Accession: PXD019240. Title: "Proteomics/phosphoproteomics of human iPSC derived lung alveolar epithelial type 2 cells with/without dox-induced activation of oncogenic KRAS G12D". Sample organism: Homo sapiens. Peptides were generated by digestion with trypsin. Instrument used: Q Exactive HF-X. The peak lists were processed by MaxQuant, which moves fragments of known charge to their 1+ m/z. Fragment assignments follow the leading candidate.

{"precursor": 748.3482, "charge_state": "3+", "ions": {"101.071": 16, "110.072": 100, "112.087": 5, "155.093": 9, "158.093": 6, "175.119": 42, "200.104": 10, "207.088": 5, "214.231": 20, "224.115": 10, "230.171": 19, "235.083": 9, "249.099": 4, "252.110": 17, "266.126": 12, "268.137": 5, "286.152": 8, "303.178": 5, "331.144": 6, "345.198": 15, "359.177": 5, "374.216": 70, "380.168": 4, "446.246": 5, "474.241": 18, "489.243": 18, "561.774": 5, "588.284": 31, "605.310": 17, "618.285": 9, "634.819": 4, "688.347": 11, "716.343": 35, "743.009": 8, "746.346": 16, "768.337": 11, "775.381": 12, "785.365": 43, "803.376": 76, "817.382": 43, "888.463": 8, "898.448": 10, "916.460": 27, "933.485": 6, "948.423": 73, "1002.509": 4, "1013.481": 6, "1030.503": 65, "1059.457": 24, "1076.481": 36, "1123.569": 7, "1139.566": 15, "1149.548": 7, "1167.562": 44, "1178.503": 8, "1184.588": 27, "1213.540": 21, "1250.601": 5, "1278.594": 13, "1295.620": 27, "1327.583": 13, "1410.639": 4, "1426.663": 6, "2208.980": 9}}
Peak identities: {"175.119": "y1+", "303.178": "y2+", "374.216": "y3+", "489.243": "y4+", "618.285": "y5+", "746.346": "y6+", "817.382": "y7+", "948.423": "y8+", "1076.481": "y9+", "1213.540": "y10+", "1327.583": "y11+", "345.198": "b1+", "474.241": "b2+", "588.284": "b3+", "716.343": "b4+", "803.376": "b5+", "916.460": "b6+", "1030.503": "b7+", "1167.562": "b8+", "1295.620": "b9+", "1426.663": "b10+", "158.093": "y1-NH3+", "286.152": "y2-NH3+", "1059.457": "y9-NH3+", "785.365": "b5-H2O+", "898.448": "b6-H2O+", "1013.481": "b7-NH3+", "1149.548": "b8-H2O+", "1278.594": "b9-NH3+", "446.246": "a2+", "688.347": "a4+", "775.381": "a5+", "888.463": "a6+", "1002.509": "a7+", "1139.566": "a8+", "200.104": "internal AQ", "224.115": "internal NH-CO", "252.110": "internal NH", "266.126": "internal HQ", "331.144": "internal QMA", "380.168": "internal NHQ", "101.071": "imm(Q)", "110.072": "imm(H)", "112.087": "imm(R-NH3)", "230.171": "tag ion"}
Peptide matches: {"[TMT6plex]-DENQSINHQMAQEDAQR": "secure"}
Modified residues: a TMT 6/10/11-plex tag on the N-terminus
Intensity explained: 86%
Cleavages seen: 16 of 16
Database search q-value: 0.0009
Protein's organism: Homo sapiens
Observed mass: 2242.023 Da
Residues whose order the peaks leave open: none